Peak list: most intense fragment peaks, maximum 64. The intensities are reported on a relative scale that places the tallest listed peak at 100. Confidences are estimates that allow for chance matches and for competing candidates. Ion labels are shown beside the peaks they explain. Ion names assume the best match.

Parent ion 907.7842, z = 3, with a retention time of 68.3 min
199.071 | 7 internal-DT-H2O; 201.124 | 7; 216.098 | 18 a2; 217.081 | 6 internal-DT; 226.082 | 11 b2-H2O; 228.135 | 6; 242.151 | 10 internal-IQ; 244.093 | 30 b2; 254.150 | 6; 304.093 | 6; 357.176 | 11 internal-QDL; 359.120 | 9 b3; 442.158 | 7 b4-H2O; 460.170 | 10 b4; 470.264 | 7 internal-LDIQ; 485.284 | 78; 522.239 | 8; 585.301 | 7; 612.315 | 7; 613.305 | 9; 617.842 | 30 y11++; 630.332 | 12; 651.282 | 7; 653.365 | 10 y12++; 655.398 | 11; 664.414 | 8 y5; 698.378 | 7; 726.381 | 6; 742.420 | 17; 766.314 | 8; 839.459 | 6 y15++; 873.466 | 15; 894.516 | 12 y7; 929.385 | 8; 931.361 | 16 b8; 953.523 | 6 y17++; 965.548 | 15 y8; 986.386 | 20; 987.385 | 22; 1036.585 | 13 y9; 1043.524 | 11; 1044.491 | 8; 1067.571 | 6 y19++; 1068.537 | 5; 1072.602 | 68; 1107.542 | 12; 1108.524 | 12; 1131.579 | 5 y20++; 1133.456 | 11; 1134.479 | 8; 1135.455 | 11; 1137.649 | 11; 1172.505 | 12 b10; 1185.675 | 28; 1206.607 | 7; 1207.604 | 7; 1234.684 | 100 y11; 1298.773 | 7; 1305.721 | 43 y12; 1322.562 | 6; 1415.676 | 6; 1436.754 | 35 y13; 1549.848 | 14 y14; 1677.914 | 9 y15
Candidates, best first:
* NEDTQDLDIQIMAPTAATEFTLKR, probability 99%
PTMs: none | Calculated mass: 2720.3327 Da | Precursor mass error: -0.7 ppm | Share of listed intensity explained: 49% | Backbone bonds with an ion: 15 of 23 | Precursor neutral mass: 2720.331 Da | Residues the ladder does not order: N1-E2, D6-L7, P14-T15, T18-E19, F20-R24

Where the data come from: The material is from Maribacter sp. MAR_2009_72. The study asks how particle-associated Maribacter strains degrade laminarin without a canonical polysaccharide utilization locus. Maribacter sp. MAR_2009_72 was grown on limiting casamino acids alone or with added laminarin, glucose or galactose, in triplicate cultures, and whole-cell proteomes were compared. The sample: strain: MAR_2009_72 (DSM 29384); material: cells; medium: HaHa_100V with 0.3 g/L casamino acids; treatment: galactose; dose: 2 g/L; time: harvest at OD600 0.25. Protease: trypsin. Instrument = Q Exactive HF; fragmentation = HCD.